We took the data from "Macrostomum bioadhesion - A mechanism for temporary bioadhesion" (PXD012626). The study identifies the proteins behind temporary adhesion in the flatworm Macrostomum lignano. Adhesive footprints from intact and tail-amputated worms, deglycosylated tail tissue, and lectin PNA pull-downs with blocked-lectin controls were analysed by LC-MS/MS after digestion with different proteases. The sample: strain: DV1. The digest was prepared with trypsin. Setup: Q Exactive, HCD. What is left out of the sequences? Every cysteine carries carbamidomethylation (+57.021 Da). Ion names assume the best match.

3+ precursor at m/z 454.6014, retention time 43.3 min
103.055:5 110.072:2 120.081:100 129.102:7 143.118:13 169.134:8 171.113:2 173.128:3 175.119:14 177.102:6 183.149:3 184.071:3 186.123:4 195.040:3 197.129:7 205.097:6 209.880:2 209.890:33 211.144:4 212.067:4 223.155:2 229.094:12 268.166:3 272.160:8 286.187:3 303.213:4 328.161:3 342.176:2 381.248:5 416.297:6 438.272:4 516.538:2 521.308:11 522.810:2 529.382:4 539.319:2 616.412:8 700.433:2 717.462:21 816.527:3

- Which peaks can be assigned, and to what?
  175.12: y1 +R; 303.21: y2 +K; 416.30: y3 +I; 529.38: y4 +L; 616.41: y5 +S; 717.46: y6 +T; 816.53: y7 +V; 522.81: y9^2+ +NN; 205.10: b2 +FG; 286.19: y2-NH3; 700.43: y6-NH3; 177.10: a2; 143.12: int(GI-CO); 171.11: int(GI); 229.09: int(NN); 328.16: int(NNV); 342.18: int(INN); 120.08: F immonium

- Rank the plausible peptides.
  FGINNVTSLIKR
Chance of being right: 99%

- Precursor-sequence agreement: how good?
  Calculated m/z: 454.6015; error: -0.2 ppm.

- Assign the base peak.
  The signal at m/z 120.081 corresponds to F immonium, namely the immonium ion of phenylalanine.

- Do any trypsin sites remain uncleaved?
  1 (after K11).